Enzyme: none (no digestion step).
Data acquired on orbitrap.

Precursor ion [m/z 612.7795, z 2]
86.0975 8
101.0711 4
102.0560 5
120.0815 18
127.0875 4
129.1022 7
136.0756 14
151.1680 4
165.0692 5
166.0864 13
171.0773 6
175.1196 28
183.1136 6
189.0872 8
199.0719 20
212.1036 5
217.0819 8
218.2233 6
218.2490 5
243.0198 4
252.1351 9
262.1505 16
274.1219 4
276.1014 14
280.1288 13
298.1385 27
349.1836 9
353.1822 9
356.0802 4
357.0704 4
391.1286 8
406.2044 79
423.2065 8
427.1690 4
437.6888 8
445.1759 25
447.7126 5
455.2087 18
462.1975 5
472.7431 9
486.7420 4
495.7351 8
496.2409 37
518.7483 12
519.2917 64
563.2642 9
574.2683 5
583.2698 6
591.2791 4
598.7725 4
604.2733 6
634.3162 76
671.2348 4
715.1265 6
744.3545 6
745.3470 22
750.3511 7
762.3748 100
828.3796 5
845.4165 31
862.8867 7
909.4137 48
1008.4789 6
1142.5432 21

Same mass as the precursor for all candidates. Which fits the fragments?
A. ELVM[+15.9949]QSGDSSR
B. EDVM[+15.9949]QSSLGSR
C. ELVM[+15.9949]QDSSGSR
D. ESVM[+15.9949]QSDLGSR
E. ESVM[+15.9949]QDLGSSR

Answer: E
b and y ions matched in the spectrum: 3 for A, 3 for B, 3 for C, 8 for D and 11 for E.

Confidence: 0.99
Ions assigned: 86.0975 [immonium L/I], 101.0711 [immonium Q], 102.0560 [a1], 175.1196 [y1], 189.0872 [a2], 199.0719 [b2-H2O], 217.0819 [b2], 262.1505 [y2], 276.1014 [internal M[+15.9949]Q], 298.1385 [b3-H2O], 349.1836 [y3], 391.1286 [internal M[+15.9949]QD], 406.2044 [y4], 423.2065 [y8-CH4SO^2], 445.1759 [b4-H2O], 455.2087 [y8^2], 495.7351 [y9-H2O^2], 519.2917 [y5], 604.2733 [p-NH3^2], 634.3162 [y6], 745.3470 [y7-NH3], 762.3748 [y7], 845.4165 [y8-CH4SO], 909.4137 [y8], 1008.4789 [y9]